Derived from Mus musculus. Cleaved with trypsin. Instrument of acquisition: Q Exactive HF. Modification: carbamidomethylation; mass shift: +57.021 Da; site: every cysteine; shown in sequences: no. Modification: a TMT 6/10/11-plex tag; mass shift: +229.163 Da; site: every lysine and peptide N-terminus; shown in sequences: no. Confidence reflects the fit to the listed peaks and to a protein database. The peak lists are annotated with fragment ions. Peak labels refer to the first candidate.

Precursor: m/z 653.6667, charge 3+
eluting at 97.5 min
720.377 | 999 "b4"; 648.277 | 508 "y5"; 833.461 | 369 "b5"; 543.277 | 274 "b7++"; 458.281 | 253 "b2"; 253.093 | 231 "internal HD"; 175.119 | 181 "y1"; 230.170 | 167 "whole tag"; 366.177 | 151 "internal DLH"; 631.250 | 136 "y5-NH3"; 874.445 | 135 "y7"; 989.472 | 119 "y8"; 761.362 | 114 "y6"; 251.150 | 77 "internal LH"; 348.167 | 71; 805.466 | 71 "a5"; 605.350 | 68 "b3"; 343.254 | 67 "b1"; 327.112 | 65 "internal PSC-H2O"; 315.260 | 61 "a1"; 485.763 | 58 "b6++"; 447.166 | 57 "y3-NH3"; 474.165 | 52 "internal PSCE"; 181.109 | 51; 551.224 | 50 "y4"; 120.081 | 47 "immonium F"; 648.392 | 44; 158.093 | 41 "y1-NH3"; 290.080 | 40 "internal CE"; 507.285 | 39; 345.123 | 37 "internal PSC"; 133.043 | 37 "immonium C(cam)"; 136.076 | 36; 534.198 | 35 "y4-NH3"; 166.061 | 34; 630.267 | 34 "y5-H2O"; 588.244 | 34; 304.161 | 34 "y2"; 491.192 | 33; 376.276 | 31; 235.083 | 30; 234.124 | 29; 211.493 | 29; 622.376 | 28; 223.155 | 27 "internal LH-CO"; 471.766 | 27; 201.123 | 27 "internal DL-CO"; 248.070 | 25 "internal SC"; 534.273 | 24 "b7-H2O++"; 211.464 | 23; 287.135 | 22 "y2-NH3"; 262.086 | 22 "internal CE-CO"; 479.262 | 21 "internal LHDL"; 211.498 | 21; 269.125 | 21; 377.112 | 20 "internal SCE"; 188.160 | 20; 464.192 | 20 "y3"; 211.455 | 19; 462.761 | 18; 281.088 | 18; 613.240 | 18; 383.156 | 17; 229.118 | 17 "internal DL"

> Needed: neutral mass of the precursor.
Take the m/z, subtract 1.00728, multiply what remains by 3, and you get 1957.978 Da.

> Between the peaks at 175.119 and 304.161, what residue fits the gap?
The two peaks differ by 129.042; this matches glutamate (E), residue mass 129.043.

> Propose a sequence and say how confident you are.
IDFDLHDLIPSCER (99%)

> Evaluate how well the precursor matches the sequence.
That is an error of +0.6 ppm, since the calculated m/z is 653.6663.

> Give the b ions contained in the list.
b1, b2, b3, b4, b5, b6 and b7.